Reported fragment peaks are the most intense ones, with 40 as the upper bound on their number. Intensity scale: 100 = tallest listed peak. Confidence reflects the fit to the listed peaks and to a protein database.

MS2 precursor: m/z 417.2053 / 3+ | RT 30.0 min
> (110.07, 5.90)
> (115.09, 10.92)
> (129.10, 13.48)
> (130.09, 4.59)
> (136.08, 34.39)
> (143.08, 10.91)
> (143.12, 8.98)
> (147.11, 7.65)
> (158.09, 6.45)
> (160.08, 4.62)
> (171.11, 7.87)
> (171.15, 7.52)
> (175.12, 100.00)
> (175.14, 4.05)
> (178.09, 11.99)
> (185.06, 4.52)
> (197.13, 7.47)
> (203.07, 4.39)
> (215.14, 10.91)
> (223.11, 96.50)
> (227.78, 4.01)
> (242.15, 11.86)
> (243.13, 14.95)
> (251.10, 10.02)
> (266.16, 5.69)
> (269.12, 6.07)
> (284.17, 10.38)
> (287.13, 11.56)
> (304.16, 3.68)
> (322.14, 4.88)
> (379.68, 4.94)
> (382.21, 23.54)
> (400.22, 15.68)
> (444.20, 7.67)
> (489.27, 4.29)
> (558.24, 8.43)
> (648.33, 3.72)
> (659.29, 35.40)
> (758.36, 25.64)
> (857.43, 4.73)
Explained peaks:
mz,ion
147.11,y1
284.17,y2
444.20,y3
558.24,y4
659.29,y5
758.36,y6
379.68,y6(2+)
857.43,y7
251.10,b2
322.14,b3
129.10,y1-H2O
130.09,y1-NH3
266.16,y2-H2O
223.11,a2
115.09,int(AA-CO)
143.08,int(AA)
143.12,int(AV-CO)
171.11,int(AV)
242.15,int(AAV)
110.07,H immonium
136.08,Y immonium
Best hit: SYAAVVTNC[+57.0215]HK
Certainty: 0.99
Modifications: carbamidomethylation on C9; Elemental formula: C53H84N16O17S; Calculated monoisotopic mass: 1248.5921 Da; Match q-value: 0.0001; Observed mass: 1248.594 Da

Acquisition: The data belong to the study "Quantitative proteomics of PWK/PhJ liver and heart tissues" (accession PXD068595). The sample comes from Mus musculus. The sample: strain: PWK/PhJ; material: heart. The protein sample was treated with trypsin for digestion. Mass spectrometer Orbitrap Exploris 480, fragmentation HCD.